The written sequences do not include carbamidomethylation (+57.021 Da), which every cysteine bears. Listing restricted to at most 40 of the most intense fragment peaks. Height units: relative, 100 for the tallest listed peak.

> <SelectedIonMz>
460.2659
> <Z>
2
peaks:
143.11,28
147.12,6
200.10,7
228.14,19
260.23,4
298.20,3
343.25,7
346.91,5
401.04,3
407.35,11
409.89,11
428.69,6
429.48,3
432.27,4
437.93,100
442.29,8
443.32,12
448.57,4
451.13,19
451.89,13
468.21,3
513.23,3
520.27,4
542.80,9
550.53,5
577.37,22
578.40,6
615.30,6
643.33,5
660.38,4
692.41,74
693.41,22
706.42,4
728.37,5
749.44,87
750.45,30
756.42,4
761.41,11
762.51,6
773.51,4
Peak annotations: y1 +K at 147.12, y2 +I at 260.23, y3 +F at 407.35, y4 +I at 520.27, y5 +G at 577.37, b3 +EVN at 343.25, b5 +GI at 513.23, b6 +F at 660.38, b6-NH3 at 643.33, b7-NH3 at 756.42, precursor-H2O^2+ at 451.13, y5 isotope at 578.40
Potential peptides:
* EVNGIFIK (prob. 90%)
Mods: none; Formula: C43H70N10O12; Theoretical neutral mass: 918.5175 Da; Precursor mass error: -0.2 ppm; Explained intensity: 16%; Cleavages seen: 5 of 7; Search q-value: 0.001; From protein: PDZ domain-containing protein (A0A8W8KSH7); Position in protein: 54-61; Observed mass: 918.517 Da

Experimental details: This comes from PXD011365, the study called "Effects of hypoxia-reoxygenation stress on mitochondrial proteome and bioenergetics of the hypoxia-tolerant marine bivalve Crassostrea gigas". Sample source (organism): Magallana gigas. The sample: material: gill mitochondria; extract: phosphoprotein-enriched mitochondrial proteins. Proteins were digested with trypsin. MS2 resolution: low (0.5 m/z tolerance).